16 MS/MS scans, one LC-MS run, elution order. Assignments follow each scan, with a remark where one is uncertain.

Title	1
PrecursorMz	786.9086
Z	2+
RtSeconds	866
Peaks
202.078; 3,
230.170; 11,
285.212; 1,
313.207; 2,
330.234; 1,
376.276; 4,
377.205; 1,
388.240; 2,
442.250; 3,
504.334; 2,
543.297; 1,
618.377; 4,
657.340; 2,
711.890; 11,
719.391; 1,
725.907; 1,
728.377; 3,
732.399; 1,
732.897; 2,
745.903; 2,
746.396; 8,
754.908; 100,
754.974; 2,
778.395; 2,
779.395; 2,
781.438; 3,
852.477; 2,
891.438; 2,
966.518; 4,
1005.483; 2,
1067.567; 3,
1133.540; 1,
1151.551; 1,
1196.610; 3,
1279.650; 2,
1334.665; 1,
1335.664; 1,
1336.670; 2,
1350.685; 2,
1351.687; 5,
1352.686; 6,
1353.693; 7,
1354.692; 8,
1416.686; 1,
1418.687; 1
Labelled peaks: y1 +K[TMT6plex] (376.276), y2 +Q (504.334), y3 +N (618.377), y4 +Y (781.438), y5 +A (852.477), y6 +N (966.518), y7 +T (1067.567), y8 +E (1196.610), b1 +[TMT6plex]-M[Oxidation] (377.205), b2-CH4SO (442.250), b3-CH4SO (543.297), b4-CH4SO (657.340), b5-CH4SO (728.377), b6-CH4SO (891.438), b7-CH4SO (1005.483), b8-CH4SO (1133.540), parent-CH4SO^2 (754.908), parent-NH3^2 (778.395), tag ion (230.170)
Candidates:
1. [TMT6plex]-M[Oxidation]ETNAYNQK[TMT6plex], probability 90%

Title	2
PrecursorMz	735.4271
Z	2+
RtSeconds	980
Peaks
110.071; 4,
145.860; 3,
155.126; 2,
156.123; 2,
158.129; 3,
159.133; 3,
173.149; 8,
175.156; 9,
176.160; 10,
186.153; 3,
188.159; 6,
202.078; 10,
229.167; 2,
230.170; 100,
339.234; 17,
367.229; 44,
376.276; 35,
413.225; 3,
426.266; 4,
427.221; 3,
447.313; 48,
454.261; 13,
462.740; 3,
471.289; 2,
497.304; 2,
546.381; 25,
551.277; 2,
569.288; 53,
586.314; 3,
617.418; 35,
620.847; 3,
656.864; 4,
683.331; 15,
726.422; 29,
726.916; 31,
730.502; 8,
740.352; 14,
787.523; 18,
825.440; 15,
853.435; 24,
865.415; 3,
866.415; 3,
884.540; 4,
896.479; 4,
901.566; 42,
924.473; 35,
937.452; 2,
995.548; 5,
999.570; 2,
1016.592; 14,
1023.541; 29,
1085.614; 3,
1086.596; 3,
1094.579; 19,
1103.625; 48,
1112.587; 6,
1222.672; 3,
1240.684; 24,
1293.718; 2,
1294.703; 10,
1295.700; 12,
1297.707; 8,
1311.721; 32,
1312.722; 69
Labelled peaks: y1 +K[TMT6plex] (376.276), y2 +A (447.313), y3 +V (546.381), y4 +A (617.418), y5 +L (730.502), y6 +G (787.523), y7 +N (901.566), y8 +D (1016.592), y9 +S (1103.625), b1 +[TMT6plex]-H (367.229), b2 +S (454.261), b3 +D (569.288), b4 +N (683.331), b5 +G (740.352), b6 +L (853.435), b6^2 (427.221), b7 +A (924.473), b7^2 (462.740), b8 +V (1023.541), b9 +A (1094.579), y7-NH3 (884.540), y8-NH3 (999.570), y9-H2O (1085.614), y9-NH3 (1086.596), b3-H2O (551.277), a1 (339.234), a2 (426.266), a6 (825.440), a7 (896.479), a8 (995.548), parent-H2O^2 (726.422), parent-NH3^2 (726.916), imm H (110.071), tag ion (230.170)
Candidates:
1. [TMT6plex]-HSDNGLAVAK[TMT6plex], probability 99%

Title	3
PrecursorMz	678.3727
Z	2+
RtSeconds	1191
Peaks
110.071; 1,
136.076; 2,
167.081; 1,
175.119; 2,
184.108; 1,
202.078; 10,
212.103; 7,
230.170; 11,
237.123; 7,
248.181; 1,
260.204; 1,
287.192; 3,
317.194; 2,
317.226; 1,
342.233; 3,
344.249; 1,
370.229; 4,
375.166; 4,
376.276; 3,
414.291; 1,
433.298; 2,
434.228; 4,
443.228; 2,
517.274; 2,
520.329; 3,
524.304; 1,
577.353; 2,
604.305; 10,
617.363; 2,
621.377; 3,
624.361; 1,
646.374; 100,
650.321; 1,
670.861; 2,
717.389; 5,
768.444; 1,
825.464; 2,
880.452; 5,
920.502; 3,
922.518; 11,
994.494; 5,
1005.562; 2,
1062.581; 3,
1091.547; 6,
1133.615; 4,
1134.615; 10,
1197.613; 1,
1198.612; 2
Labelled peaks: y1 +K[TMT6plex] (376.276), y2 +G (433.298), y3 +S (520.329), y4 +T (621.377), y5 +F (768.444), y6 +G (825.464), y7 +P (922.518), b1 +[TMT6plex]-G (287.192), b2 +M[Oxidation] (434.228), y8-CH4SO (1005.562), b2-CH4SO (370.229), b4-CH4SO (524.304), parent-CH4SO^2 (646.374), tag ion (230.170)
Candidates:
1. [TMT6plex]-GM[Oxidation]PGFTSGK[TMT6plex], probability 90%

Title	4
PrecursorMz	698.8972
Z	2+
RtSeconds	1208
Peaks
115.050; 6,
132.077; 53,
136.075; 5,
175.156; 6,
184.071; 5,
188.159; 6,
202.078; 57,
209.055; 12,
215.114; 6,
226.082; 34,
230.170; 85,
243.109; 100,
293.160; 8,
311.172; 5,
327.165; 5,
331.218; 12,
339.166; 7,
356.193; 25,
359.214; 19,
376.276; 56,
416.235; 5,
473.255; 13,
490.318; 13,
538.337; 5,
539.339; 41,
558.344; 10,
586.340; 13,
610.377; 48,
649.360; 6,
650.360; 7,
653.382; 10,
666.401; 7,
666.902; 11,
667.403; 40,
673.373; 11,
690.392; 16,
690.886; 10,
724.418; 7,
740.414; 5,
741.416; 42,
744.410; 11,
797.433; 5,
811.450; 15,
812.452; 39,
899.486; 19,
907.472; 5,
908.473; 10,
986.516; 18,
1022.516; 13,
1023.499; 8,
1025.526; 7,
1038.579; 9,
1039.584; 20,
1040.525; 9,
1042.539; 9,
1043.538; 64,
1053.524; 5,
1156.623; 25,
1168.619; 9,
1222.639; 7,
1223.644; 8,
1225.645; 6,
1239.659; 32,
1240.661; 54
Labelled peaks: y1 +K[TMT6plex] (376.276), y2 +N (490.318), y3 +Y (653.382), y4 +A (724.418), y5 +S (811.450), y8 +GGI (1038.579), b1 +[TMT6plex]-E (359.214), b2 +G (416.235), b3 +G (473.255), b4 +I (586.340), b5 +S (673.373), b6 +A (744.410), b7 +Y (907.472), a1 (331.218), a4 (558.344), imm Y (136.075), tag ion (230.170)
Candidates:
1. [TMT6plex]-EGGISAYNK[TMT6plex], probability 99%

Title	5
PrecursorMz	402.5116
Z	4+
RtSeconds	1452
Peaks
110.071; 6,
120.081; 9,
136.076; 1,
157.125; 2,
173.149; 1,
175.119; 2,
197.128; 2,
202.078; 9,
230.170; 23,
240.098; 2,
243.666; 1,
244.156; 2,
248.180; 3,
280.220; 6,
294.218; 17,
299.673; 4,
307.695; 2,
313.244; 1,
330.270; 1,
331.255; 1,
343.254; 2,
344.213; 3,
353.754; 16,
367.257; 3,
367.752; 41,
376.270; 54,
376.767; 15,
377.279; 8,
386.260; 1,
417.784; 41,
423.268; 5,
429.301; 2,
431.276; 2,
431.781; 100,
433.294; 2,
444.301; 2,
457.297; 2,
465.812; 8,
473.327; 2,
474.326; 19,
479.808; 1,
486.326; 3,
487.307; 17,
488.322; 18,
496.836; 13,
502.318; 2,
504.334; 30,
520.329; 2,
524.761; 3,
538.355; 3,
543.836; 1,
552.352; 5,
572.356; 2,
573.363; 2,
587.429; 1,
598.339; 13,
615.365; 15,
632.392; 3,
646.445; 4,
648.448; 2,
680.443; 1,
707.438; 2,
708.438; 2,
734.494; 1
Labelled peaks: y2 +QK[TMT6plex] (504.334), y3 +Q (632.392), b1 +[TMT6plex]-K[TMT6plex] (587.429), b1^2 (294.218), b2 +F (734.494), b2^2 (367.752), b3^2 +Q (431.781), b4^2 +L (488.322), b5^2 +Q (552.352), y2-H2O (486.326), y2-NH3 (487.307), y2-NH3^2 (244.156), y3-NH3 (615.365), b3-NH3^2 (423.268), b4-NH3^2 (479.808), b5-NH3^2 (543.836), imm F (120.081), tag ion (230.170)
Candidates:
1. [TMT6plex]-K[TMT6plex]FQLQQK[TMT6plex], probability 99%

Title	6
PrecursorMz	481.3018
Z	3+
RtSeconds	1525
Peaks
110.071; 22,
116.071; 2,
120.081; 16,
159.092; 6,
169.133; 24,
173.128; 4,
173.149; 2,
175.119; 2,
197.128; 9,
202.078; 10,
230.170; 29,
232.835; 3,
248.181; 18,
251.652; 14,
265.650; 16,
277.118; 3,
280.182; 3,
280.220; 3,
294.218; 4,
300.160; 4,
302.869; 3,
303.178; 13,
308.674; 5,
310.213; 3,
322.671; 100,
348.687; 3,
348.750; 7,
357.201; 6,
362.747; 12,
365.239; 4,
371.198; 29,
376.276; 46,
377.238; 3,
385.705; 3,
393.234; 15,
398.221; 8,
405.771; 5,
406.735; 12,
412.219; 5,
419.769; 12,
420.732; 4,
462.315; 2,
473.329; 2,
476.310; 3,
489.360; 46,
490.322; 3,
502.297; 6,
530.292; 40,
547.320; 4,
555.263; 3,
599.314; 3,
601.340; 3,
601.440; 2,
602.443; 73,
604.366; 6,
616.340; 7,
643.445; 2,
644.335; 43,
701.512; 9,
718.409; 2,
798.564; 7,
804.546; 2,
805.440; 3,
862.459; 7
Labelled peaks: y1 +K[TMT6plex] (376.276), y2 +L (489.360), y3 +L (602.443), y4 +V (701.512), y5 +P (798.564), b1 +[TMT6plex]-Y (393.234), b2 +H (530.292), b2^2 (265.650), b3 +N (644.335), b3^2 (322.671), b4^2 +P (371.198), b5^2 +V (420.732), b5-NH3^2 (412.219), a1 (365.239), a2 (502.297), a3 (616.340), internal PV-CO (169.133), internal PV (197.128), internal PVL (310.213), imm H (110.071), tag ion (230.170)
Candidates:
1. [TMT6plex]-YHNPVLLK[TMT6plex], probability 99%

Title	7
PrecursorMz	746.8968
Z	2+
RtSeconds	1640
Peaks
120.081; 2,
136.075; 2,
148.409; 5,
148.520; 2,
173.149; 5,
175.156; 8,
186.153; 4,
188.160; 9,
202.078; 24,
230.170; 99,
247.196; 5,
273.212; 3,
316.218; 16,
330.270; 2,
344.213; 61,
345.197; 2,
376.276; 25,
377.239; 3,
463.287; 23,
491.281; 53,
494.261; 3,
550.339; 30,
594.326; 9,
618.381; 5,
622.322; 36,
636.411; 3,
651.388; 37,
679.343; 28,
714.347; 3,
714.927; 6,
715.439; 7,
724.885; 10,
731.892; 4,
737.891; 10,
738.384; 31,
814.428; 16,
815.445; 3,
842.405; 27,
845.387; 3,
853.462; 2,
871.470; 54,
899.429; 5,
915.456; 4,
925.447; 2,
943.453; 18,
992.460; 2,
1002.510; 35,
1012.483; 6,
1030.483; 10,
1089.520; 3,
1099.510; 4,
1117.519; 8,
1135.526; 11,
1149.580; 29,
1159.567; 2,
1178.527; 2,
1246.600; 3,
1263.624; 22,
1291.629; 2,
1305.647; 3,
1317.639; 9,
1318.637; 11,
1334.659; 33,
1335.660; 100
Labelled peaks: y1 +K[TMT6plex] (376.276), y3 +SS (550.339), y4 +T (651.388), y6 +GY (871.470), y7 +M (1002.510), y8 +F (1149.580), b1 +[TMT6plex]-N (344.213), b2 +F (491.281), b3 +M (622.322), b4 +G (679.343), b5 +Y (842.405), b6 +T (943.453), b7 +S (1030.483), b8 +S (1117.519), y6-H2O (853.462), b6-H2O (925.447), b7-H2O (1012.483), b8-H2O (1099.510), a1 (316.218), a2 (463.287), a3 (594.326), a6 (915.456), a8 (1089.520), parent-H2O^2 (737.891), parent-NH3^2 (738.384), imm F (120.081), imm Y (136.075), tag ion (230.170)
Candidates:
1. [TMT6plex]-NFMGYTSSK[TMT6plex], probability 99%

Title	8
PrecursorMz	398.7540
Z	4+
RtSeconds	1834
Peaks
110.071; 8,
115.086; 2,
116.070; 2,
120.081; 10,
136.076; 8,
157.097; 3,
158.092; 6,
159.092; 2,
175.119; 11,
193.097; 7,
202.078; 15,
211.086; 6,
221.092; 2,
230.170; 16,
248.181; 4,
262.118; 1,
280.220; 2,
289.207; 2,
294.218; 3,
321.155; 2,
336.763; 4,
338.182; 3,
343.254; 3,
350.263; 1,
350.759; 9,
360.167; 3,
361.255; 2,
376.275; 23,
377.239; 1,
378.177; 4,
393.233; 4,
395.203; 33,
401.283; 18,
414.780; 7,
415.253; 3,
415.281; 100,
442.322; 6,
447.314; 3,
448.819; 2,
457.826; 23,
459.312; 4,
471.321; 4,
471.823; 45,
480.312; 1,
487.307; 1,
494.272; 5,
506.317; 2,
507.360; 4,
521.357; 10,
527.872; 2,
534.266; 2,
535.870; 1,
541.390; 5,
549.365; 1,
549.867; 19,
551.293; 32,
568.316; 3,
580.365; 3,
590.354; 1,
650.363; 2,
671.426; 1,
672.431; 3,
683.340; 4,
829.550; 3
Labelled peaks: y1 +R (175.119), y2 +Y (338.182), y3 +G (395.203), y4 +V (494.272), y5 +G (551.293), y6 +V (650.363), b1^2 +[TMT6plex]-K[TMT6plex] (294.218), b2^2 +L (350.759), b3 +E (829.550), b3^2 (415.281), b4^2 +L (471.823), b5^2 +V (521.357), b6^2 +G (549.867), y1-NH3 (158.092), y2-NH3 (321.155), y3-NH3 (378.177), y5-NH3 (534.266), internal VG (157.097), internal GY-CO (193.097), internal GY (221.092), imm Y (136.076), tag ion (230.170)
Candidates:
1. [TMT6plex]-K[TMT6plex]LELVGVGYR, probability 99%

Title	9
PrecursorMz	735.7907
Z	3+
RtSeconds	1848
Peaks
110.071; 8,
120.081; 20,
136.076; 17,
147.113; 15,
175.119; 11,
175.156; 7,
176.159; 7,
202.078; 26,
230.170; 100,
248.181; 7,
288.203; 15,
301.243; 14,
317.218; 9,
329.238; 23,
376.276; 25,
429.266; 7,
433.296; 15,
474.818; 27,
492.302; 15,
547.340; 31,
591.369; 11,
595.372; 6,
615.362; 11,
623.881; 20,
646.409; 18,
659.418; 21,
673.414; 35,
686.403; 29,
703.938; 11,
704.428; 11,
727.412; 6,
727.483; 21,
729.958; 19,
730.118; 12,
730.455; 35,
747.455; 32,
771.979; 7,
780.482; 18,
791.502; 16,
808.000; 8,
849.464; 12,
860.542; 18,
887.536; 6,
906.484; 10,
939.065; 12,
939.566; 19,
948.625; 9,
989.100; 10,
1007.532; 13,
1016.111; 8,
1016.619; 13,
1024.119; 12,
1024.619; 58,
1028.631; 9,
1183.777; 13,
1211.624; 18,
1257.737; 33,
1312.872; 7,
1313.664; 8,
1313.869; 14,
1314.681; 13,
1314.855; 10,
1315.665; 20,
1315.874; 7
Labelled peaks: y1 +K[TMT6plex] (376.276), y2 +G (433.296), y3 +N (547.340), y4 +V (646.409), y5 +T (747.455), y6 +I (860.542), y11 (1257.737), y12^2 +K[TMT6plex] (808.000), y14^2 +YV (939.065), b1 +[TMT6plex]-V (329.238), b2 +Y (492.302), b3 +V (591.369), b4 +K[TMT6plex] (948.625), b4^2 (474.818), b7^2 +PGS (595.372), b8^2 +G (623.881), b9^2 +V (673.414), b10^2 +I (729.958), b11^2 +T (780.482), b8-NH3^2 (615.362), a1 (301.243), parent-NH3^3 (730.118), imm Y (136.076), tag ion (230.170), y14^2 iso1 (939.566)
Candidates:
1. [TMT6plex]-VYVK[TMT6plex]PGSGVITVNGK[TMT6plex], probability 99%

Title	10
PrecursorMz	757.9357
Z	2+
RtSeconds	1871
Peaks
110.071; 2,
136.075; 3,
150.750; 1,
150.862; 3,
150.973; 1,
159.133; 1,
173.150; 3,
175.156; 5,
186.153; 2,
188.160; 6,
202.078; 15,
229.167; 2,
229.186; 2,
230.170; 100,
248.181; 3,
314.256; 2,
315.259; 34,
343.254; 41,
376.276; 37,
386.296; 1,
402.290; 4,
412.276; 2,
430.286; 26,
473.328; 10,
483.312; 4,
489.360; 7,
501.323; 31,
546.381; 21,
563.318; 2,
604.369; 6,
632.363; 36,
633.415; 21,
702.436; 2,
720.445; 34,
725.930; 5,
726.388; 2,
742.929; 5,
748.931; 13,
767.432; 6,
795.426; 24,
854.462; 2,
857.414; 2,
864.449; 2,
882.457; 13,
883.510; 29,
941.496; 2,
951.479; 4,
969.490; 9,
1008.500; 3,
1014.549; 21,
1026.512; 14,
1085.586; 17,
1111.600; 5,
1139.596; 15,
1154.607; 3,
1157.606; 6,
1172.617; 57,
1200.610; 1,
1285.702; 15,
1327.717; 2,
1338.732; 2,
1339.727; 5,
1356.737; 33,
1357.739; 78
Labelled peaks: y1 +K[TMT6plex] (376.276), y2 +L (489.360), y3 +G (546.381), y4 +S (633.415), y5 +S (720.445), y6 +Y (883.510), y7 +M (1014.549), y8 +A (1085.586), y9 +S (1172.617), b1 +[TMT6plex]-L (343.254), b2 +S (430.286), b3 +A (501.323), b4 +M (632.363), b5 +Y (795.426), b6 +S (882.457), b7 +S (969.490), b8 +G (1026.512), b9 +L (1139.596), y5-H2O (702.436), y9-H2O (1154.607), b2-H2O (412.276), b3-H2O (483.312), b6-H2O (864.449), b7-H2O (951.479), b8-H2O (1008.500), a1 (315.259), a2 (402.290), a3 (473.328), a4 (604.369), a5 (767.432), a6 (854.462), a7 (941.496), a9 (1111.600), parent-H2O^2 (748.931), imm Y (136.075), tag ion (230.170)
Candidates:
1. [TMT6plex]-LSAMYSSGLK[TMT6plex], probability 50%
2. [TMT6plex]-ISAMYSSGLK[TMT6plex], probability 50%

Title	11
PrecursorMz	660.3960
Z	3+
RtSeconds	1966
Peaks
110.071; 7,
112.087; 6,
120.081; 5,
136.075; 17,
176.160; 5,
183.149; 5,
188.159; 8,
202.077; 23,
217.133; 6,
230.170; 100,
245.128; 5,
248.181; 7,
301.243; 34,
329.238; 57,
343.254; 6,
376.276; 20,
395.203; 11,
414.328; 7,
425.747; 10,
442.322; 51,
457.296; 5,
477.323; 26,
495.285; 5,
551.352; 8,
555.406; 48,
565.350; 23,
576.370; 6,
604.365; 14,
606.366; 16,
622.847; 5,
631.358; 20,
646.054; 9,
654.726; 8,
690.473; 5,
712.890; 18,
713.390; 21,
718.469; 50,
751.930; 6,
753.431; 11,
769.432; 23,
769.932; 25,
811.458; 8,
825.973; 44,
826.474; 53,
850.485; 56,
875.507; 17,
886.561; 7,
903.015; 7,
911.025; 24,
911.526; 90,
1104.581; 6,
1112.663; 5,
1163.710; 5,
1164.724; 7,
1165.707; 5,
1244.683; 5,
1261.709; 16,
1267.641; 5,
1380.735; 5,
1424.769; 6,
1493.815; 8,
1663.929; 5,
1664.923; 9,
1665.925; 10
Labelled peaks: y1 +K[TMT6plex] (376.276), y2 +T (477.323), y3 +E (606.366), y4 +F (753.431), y5 +P (850.485), y5^2 (425.747), y9 (1261.709), y9^2 (631.358), y10 +Y (1424.769), y10^2 (712.890), y11^2 +I (769.432), y12^2 +I (825.973), b1 +[TMT6plex]-V (329.238), b2 +I (442.322), b3 +I (555.406), b4 +Y (718.469), b6 +PA (886.561), b8^2 +SR (565.350), b11^2 +PFE (751.930), y6-NH3^2 (495.285), y9-NH3 (1244.683), y9-NH3^2 (622.847), b8-NH3 (1112.663), a1 (301.243), a2 (414.328), a4 (690.473), parent-NH3^3 (654.726), internal PF-CO (217.133), internal PF (245.128), imm R-NH3 (112.087), imm F (120.081), imm Y (136.075), tag ion (230.170), y10^2 iso1 (713.390), y11^2 iso1 (769.932), y12^2 iso1 (826.474)
Candidates:
1. [TMT6plex]-VIIYPASRPFETK[TMT6plex], probability 99%

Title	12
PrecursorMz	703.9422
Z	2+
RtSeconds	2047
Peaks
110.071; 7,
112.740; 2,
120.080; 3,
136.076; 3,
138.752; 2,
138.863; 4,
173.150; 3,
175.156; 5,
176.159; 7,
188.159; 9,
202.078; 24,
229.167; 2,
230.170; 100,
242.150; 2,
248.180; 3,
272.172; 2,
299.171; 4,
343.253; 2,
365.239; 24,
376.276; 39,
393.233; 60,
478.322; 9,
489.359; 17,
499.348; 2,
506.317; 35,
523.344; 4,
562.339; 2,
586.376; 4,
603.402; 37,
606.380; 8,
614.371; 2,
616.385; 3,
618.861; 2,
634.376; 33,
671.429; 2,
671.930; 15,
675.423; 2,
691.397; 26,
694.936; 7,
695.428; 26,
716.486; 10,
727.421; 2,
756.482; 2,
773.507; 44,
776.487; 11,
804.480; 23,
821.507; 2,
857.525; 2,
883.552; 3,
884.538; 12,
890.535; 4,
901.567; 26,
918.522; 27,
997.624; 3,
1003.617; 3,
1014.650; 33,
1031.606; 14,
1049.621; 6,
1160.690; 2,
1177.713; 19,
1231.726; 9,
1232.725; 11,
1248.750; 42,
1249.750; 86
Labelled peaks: y1 +K[TMT6plex] (376.276), y2 +L (489.359), y3 +N (603.402), y4 +I (716.486), y5 +G (773.507), y6 +Q (901.567), y7 +L (1014.650), b1 +[TMT6plex]-Y (393.233), b2 +L (506.317), b3 +Q (634.376), b4 +G (691.397), b5 +I (804.480), b6 +N (918.522), b7 +L (1031.606), y3-NH3 (586.376), y5-NH3 (756.482), y6-NH3 (884.538), y7-NH3 (997.624), a1 (365.239), a2 (478.322), a3 (606.380), a5 (776.487), a6 (890.535), a7 (1003.617), parent-H2O^2 (694.936), parent-NH3^2 (695.428), internal LQ (242.150), internal LQG (299.171), imm Y (136.076), tag ion (230.170)
Candidates:
1. [TMT6plex]-YLQGINLK[TMT6plex], probability 50%
2. [TMT6plex]-YLQGINIK[TMT6plex], probability 50%

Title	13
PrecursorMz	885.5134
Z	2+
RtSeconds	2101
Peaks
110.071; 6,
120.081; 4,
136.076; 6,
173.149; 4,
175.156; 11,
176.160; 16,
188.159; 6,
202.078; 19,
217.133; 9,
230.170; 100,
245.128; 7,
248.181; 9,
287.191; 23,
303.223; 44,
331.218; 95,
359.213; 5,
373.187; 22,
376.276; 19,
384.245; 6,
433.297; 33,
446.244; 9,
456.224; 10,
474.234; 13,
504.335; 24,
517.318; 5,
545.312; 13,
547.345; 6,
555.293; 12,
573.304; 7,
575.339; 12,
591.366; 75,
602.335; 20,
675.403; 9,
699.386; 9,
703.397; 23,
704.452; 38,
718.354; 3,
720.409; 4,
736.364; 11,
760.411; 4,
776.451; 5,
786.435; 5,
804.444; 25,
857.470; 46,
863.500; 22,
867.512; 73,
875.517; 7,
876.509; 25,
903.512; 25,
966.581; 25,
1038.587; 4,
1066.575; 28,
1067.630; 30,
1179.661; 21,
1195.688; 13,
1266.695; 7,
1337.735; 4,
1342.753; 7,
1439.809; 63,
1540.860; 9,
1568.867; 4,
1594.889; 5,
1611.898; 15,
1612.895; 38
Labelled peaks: y1 +K[TMT6plex] (376.276), y2 +G (433.297), y3 +A (504.335), y4 +S (591.366), y5 +I (704.452), y6 +Y (867.512), y7 +V (966.581), y8 +T (1067.630), y9 +Q (1195.688), y10 +F (1342.753), y11 +P (1439.809), y11^2 (720.409), b1 +[TMT6plex]-T (331.218), b3 +PF (575.339), b4 +Q (703.397), b5 +T (804.444), b6 +V (903.512), b7 +Y (1066.575), b8 +I (1179.661), b9 +S (1266.695), b10 +A (1337.735), b5-H2O (786.435), a1 (303.223), a3 (547.345), a4 (675.403), a5 (776.451), a6 (875.517), a7 (1038.587), parent-H2O^2 (876.509), internal PF-CO (217.133), internal PF (245.128), internal PFQ (373.187), internal PFQT (474.234), internal PFQTV (573.304), internal PFQTVY (736.364), imm F (120.081), imm Y (136.076), tag ion (230.170)
Candidates:
1. [TMT6plex]-TPFQTVYISAGK[TMT6plex], probability 99%

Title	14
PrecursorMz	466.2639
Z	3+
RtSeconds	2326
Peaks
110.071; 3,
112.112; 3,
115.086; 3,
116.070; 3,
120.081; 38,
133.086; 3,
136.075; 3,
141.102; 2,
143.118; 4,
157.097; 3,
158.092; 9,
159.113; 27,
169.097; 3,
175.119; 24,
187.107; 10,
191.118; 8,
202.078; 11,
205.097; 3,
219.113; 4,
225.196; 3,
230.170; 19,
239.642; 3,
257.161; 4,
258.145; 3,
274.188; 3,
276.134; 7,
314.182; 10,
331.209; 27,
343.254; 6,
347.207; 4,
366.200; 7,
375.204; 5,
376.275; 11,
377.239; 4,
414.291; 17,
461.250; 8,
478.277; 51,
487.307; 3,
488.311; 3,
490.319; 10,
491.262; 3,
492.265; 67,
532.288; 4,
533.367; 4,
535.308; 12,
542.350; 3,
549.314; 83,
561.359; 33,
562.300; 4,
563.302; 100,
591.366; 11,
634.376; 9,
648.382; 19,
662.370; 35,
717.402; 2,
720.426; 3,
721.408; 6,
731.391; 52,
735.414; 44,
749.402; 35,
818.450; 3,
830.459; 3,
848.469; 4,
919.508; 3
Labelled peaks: y1 +R (175.119), y2 +V (274.188), y3 +G (331.209), y4 +F (478.277), y4^2 (239.642), y5 +A (549.314), y6 +V (648.382), y7 +S (735.414), b1 +[TMT6plex]-F (377.239), b2 +D (492.265), b3 +A (563.302), b4 +V (662.370), b5 +S (749.402), b6 +V (848.469), b7 +A (919.508), y1-NH3 (158.092), y2-NH3 (257.161), y3-NH3 (314.182), y4-NH3 (461.250), y5-NH3 (532.288), y7-H2O (717.402), b5-H2O (731.391), b6-H2O (830.459), a3 (535.308), a4 (634.376), a5 (721.408), internal GV (157.097), internal VS-CO (159.113), internal VS-H2O (169.097), internal VS (187.107), internal AF-CO (191.118), internal FG (205.097), internal AF (219.113), internal AVS (258.145), internal AFG (276.134), internal VAFG (375.204), imm F (120.081), tag ion (230.170)
Candidates:
1. [TMT6plex]-FDAVSVAFGVR, probability 99%

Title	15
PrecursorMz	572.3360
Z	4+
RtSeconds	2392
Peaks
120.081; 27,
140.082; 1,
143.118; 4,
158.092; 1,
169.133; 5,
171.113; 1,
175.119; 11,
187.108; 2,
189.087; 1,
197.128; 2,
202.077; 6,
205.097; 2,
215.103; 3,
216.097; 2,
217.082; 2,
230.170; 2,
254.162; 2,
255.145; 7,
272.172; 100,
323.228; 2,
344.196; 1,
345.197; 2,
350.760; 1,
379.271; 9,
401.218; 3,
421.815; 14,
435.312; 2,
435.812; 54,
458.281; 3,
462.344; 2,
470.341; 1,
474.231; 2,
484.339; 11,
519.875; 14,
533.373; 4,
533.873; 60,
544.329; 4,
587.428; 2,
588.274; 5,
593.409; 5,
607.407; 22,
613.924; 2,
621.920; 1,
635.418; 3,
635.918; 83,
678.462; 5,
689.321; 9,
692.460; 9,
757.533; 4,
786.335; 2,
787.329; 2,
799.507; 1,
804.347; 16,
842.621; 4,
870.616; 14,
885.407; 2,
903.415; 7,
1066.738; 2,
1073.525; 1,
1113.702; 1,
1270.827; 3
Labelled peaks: y1 +R (175.119), y2 +P (272.172), y4 +SD (474.231), y5 +N (588.274), y6 +T (689.321), y7 +D (804.347), y8 +V (903.415), y10 +GI (1073.525), b1 +[TMT6plex]-K[TMT6plex] (587.428), b2^2 +L (350.760), b3 +G (757.533), b3^2 (379.271), b4 +I (870.616), b4^2 (435.812), b5^2 +P (484.339), b6 +V (1066.738), b6^2 (533.873), b7^2 +F (607.407), b8 +G (1270.827), b8^2 (635.918), b9^2 +I (692.460), b11^2 +VD (799.507), y1-NH3 (158.092), y2-H2O (254.162), y2-NH3 (255.145), y7-H2O (786.335), y8-H2O (885.407), a4 (842.621), internal LG-CO (143.118), internal PV-CO (169.133), internal LG (171.113), internal VD-CO (187.108), internal DT-CO (189.087), internal PV (197.128), internal FG (205.097), internal VD (215.103), internal TN (216.097), internal DT (217.082), internal PVF (344.196), internal PVFG (401.218), imm F (120.081), tag ion (230.170)
Candidates:
1. [TMT6plex]-K[TMT6plex]LGIPVFGIVDTNSDPR, probability 99%

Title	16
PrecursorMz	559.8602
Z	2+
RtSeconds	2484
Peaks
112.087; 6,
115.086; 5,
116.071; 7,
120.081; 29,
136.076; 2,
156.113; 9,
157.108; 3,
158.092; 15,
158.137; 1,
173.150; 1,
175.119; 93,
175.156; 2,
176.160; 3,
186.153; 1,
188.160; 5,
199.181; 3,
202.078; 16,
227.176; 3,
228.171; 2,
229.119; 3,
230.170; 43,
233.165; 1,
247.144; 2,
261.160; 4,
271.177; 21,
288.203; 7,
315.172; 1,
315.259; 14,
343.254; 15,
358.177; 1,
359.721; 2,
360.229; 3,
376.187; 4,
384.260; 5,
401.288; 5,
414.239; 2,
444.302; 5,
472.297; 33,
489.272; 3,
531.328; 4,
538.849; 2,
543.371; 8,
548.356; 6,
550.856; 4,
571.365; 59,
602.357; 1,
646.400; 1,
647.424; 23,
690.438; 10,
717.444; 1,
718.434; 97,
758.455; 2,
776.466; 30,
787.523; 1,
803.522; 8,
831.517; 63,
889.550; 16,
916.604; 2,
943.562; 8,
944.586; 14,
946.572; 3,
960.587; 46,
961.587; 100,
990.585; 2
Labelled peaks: y1 +R (175.119), y2 +L (288.203), y3 +L (401.288), y4 +F (548.356), y5 +V (647.424), y6 +E (776.466), b1 +[TMT6plex]-I (343.254), b2 +E (472.297), b3 +V (571.365), b4 +F (718.434), b5 +L (831.517), y1-H2O (157.108), y1-NH3 (158.092), y2-NH3 (271.177), y3-NH3 (384.260), y4-NH3 (531.328), y6-H2O (758.455), a1 (315.259), a2 (444.302), a3 (543.371), a4 (690.438), a5 (803.522), parent-H2O^2 (550.856), internal LL-CO (199.181), internal LL (227.176), internal EV (229.119), internal FL-CO (233.165), internal VF (247.144), internal FL (261.160), internal EVF-H2O (358.177), internal VFL (360.229), internal EVF (376.187), internal EVFL (489.272), imm R-NH3 (112.087), imm F (120.081), tag ion (230.170)
Candidates:
1. [TMT6plex]-IEVFLLR, probability 99%

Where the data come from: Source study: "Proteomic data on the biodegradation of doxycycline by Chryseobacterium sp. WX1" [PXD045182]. The sample was obtained from Chryseobacterium sp. P567. Sample conditions: strain: WX1; material: cells; time: 24 h; medium: doxycycline degradation medium. Digest: trypsin. Recorded with HCD fragmentation (instrument: Orbitrap Exploris 480).